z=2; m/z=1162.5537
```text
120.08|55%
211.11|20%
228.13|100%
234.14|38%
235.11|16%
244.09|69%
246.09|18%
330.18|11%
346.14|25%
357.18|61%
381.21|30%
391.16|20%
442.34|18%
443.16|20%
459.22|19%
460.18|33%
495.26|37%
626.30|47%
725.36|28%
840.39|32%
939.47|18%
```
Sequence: INEFSISSFC[Carbamidomethyl]TVVDVMNFSK
Assignment confidence: good
PTMs: carbamidomethylation on C10
Formula: C103H158N24O33S2
Monoisotopic mass: 2323.0865 Da
Matched intensity: 87%
Bond coverage: 9 of 19
Protein's organism: Mus musculus
Measured neutral mass: 2323.093 Da
Ions assigned:
  120.08 Imm-F
  211.11 b2-NH3
  228.13 b2
  234.14 y2
  235.11 FS internal
  244.09 NE internal
  246.09 MN internal
  357.18 b3
  381.21 y3
  391.16 NEF internal
  460.18 DVMN internal
  495.26 y4
  626.30 y5
  725.36 y6
  840.39 y7
  939.47 y8

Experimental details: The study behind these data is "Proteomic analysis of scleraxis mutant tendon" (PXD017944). The sample material stems from Mus musculus. Conditions of this sample: material: plantaris tendon; genotype: wild type; treatment: mechanical overload; time: 14 days overload; extract: 4 M guanidine-HCl soluble fraction. Cleavage enzyme: trypsin. These spectra were measured on Q Exactive.